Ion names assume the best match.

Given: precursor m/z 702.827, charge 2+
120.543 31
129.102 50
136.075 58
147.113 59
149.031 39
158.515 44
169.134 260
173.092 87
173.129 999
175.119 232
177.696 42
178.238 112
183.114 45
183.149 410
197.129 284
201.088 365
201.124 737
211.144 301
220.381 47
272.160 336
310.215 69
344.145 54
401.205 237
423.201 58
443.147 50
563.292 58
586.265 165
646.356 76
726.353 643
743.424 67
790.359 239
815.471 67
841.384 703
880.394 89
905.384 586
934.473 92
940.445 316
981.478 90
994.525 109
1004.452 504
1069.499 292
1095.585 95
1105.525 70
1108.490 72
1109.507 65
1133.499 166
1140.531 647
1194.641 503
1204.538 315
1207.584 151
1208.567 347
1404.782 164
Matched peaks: 136.075: Imm-Y | 173.129: a2 | 175.119: y1 | 183.114: b2-H2O | 201.124: b2 | 272.160: b3 | 344.145: internal-EVN[Deamidated] | 401.205: b4 | 423.201: y3 | 586.265: y4 | 726.353: y6-CH4SO | 790.359: y6 | 841.384: y7-CH4SO | 905.384: y7 | 1004.452: y8 | 1069.499: y9-CH4SO | 1133.499: y9 | 1140.531: y10-CH4SO | 1204.538: y10
Potential peptides:
1. SIAEVN[Deamidated]GFYTM[Oxidation]R	secure, 99%
Backbone bonds with an ion: 8 of 11
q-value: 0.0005
From protein: ER membrane protein complex subunit 10 (LOC113508312, A0A7E5X330)
Protein positions: 76-87
Taxon: Trichoplusia ni
Neutral mass: 1403.639 Da
Residues the ladder does not order: S1-I2, G7-F8, T10-M11

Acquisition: The study covers Spodoptera frugiperda and Trichoplusia ni. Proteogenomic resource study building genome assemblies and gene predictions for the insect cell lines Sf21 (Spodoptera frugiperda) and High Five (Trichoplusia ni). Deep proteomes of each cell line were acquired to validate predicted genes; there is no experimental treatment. Sample conditions: strain: High Five; material: cells; extract: tryptic peptides, high pH reversed-phase prefractionated; method: MaxQuant Andromeda peak list, HCD FTMS. Proteins were cut into peptides with trypsin. Fragments with a clear isotope pattern were recalculated as singly charged ions.